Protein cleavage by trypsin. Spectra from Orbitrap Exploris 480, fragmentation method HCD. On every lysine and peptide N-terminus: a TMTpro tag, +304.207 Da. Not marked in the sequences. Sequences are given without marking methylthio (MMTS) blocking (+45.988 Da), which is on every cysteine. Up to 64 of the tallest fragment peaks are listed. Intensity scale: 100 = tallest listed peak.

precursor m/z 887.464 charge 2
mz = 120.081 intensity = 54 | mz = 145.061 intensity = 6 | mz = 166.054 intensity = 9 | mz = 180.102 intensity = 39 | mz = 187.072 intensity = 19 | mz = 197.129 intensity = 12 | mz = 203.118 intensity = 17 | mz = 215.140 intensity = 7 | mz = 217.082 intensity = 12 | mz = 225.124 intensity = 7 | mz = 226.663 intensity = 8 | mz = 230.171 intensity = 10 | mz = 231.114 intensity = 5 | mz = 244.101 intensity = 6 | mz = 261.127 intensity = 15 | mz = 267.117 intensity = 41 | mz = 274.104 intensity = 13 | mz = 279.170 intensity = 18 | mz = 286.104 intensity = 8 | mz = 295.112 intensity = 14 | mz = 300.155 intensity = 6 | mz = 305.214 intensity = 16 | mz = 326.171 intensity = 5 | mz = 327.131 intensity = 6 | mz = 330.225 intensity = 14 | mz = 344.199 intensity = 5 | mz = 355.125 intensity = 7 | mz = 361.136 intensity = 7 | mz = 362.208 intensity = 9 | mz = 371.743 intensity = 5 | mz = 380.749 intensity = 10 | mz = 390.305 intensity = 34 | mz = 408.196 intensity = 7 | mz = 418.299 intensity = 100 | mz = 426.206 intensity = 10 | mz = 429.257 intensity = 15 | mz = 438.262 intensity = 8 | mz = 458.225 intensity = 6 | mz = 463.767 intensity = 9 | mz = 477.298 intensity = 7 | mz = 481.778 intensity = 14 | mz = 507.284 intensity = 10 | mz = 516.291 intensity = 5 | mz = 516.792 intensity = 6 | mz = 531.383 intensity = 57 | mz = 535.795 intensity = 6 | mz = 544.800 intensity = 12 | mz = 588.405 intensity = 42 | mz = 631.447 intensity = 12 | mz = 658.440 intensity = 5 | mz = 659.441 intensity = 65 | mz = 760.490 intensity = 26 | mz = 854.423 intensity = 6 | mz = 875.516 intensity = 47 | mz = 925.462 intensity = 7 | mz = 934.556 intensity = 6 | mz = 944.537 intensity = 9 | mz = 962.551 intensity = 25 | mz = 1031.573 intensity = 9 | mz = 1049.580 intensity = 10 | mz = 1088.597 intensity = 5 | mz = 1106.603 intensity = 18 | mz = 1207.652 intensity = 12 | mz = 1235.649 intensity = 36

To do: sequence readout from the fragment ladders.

The neutral mass calculated from the precursor m/z 887.464 and charge 2+ is 1772.913 Da.

b series read N-terminus first; origin at a proton (1.007):
b1 418.299: +417.292 = L/I with the terminal +304.21
b2 531.383: +113.084 = L/I
b3 588.405: +57.022 = G
b4 659.441: +71.036 = A
b5 760.490: +101.049 = T
b6 875.516: +115.026 = D
b7 962.551: +87.035 = S
b8 1049.580: +87.029 = S
b9 1106.603: +57.023 = G
b10 1235.649: +129.046 = E
Subtract the last b ion from the whole peptide (MH+, less water): 520.26 = unidentified residues

Combined: LLGATDSSGE{520.26}. These steps give only the mass of each gap. I and L are not distinguished.

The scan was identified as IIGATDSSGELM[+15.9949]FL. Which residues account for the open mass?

Gap 520.26 -> LM[+15.9949]FL (520.272)
The whole peptide comes to 1772.919 Da, against 1772.913 measured.

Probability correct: 99%
Explained peaks: 120.081 Imm-F, 145.061 int. SG, 187.072 int. GE, 217.082 int. TD, 261.127 int. LM[+15.9949], 267.117 int. M[+15.9949]F-CO, 274.104 int. SGE, 279.170 y2, 295.112 int. M[+15.9949]F, 300.155 int. GEL, 305.214 tag ion, 361.136 int. SSGE, 362.208 y3-CH4SO, 390.305 a1, 408.196 y3-H2O, 418.299 b1, 426.206 y3, 531.383 b2, 588.405 b3, 631.447 a4, 659.441 b4, 760.490 b5, 875.516 b6, 934.556 a7, 944.537 b7-H2O, 962.551 b7, 1031.573 b8-H2O, 1049.580 b8, 1088.597 b9-H2O, 1106.603 b9, 1207.652 a10, 1235.649 b10